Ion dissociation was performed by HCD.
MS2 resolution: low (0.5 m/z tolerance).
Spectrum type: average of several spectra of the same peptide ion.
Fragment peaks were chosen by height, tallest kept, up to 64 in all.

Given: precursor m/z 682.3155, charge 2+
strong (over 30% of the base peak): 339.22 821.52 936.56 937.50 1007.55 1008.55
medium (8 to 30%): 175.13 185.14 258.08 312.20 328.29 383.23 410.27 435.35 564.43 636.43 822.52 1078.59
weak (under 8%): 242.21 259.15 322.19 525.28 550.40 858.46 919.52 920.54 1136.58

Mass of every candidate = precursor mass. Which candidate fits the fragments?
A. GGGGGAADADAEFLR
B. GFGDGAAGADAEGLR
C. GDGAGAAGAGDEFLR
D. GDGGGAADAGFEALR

Answer: A

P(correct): 99%
Marked peaks: 175.13 = y1; 258.08 = a5; 339.22 = b6-H2O; 410.27 = b7-H2O; 435.35 = y3; 525.28 = b8-H2O; 564.43 = y4; 821.52 = y7; 822.52 = y7 13C; 919.52 = y8-NH3; 920.54 = y8-NH3 13C; 936.56 = y8; 937.50 = y8 13C; 1007.55 = y9; 1008.55 = y9 13C; 1078.59 = y10